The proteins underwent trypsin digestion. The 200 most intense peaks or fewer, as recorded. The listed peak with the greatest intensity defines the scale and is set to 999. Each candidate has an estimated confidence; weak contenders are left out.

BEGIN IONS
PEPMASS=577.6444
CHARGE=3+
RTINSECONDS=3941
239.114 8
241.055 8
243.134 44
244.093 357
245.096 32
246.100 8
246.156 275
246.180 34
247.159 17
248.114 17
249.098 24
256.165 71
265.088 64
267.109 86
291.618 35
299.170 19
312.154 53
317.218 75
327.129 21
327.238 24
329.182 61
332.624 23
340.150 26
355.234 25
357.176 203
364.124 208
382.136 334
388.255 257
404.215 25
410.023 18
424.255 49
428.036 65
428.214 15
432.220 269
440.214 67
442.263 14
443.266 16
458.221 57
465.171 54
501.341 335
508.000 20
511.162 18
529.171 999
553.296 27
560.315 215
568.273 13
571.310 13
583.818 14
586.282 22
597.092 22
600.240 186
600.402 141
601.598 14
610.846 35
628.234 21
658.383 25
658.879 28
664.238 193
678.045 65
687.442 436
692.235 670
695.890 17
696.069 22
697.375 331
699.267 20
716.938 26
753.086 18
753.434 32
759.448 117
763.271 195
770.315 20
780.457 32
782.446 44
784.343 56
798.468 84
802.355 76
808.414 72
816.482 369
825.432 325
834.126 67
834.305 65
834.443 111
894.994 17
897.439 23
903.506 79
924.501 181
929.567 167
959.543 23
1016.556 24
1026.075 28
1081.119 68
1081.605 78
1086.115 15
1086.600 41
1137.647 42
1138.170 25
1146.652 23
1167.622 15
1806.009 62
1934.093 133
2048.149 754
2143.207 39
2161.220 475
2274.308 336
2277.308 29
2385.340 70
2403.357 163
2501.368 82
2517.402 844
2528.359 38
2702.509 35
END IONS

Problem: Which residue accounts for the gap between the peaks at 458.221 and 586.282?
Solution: Gap of 128.061 observed, consistent with residue mass 128.059 for glutamine (Q).

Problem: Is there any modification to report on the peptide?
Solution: No modifications to list.

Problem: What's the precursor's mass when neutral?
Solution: From (m/z − 1.00728) × 3 we get 1729.911 Da.

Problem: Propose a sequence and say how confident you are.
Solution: AGDLTQSEIESVIAAVK (confident)

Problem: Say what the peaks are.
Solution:
m/z 246.180: y2
m/z 317.218: y3
m/z 388.255: y4
m/z 501.341: y5
m/z 600.402: y6
m/z 687.442: y7
m/z 816.482: y8
m/z 929.567: y9
m/z 244.093: b3
m/z 357.176: b4
m/z 458.221: b5
m/z 586.282: b6
m/z 802.355: b8
m/z 798.468: y8-18
m/z 440.214: b5-18
m/z 568.273: b6-18
m/z 784.343: b8-18
m/z 329.182: a4
m/z 256.165: internal-IAA
m/z 355.234: internal-VIAA
m/z 245.096: b3+i
m/z 246.100: b3+2i

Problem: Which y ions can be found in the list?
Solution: y2, y3, y4, y5, y6, y7, y8 and y9.

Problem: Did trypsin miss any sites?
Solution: Missed cleavages: none.

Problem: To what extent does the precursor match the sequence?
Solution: Theoretical m/z = 577.6439, thus error = +0.9 ppm.